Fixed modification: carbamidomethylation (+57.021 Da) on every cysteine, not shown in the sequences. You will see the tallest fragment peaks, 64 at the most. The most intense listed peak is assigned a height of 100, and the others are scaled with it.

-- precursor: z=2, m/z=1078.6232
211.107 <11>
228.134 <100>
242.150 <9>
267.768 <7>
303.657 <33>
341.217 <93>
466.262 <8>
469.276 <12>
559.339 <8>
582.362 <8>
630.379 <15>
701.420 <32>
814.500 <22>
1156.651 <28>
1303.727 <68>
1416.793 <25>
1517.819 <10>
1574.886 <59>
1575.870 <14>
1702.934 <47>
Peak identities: {"y_5": 559.339, "y_6": 630.379, "y_7": 701.420, "y_8": 814.500, "y_11": 1156.651, "y_12": 1303.727, "y_13": 1416.793, "y_15": 1574.886, "y_17": 1702.934, "b_2": 228.134, "b_3": 341.217, "b_6": 582.362, "b_2-NH3": 211.107, "int(QL)": 242.150}
Proposed sequence: VQLLGAGTIFNEVIAAADLLK
Assignment confidence: high, 99%
Calculated monoisotopic mass: 2155.2253 Da | Explained intensity: 86% | Bond coverage: 11 of 20 | Residues the ladder does not order: V1-Q2, G5-A6, G7-T8, N11-V13, A17-K21

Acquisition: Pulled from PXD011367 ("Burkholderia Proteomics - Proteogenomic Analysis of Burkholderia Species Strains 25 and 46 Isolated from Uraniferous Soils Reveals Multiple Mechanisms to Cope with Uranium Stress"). Taxonomy: Burkholderia sp. H5.7(2011). The sample: strain: SRS-46; genome: SAMN08567954; material: cells; treatment: untreated (no uranium); dose: 0 µM uranium; time: 1 day; medium: 4 M medium with 0.04% yeast extract. Enzymatic digestion was performed using trypsin. The data come from Q Exactive.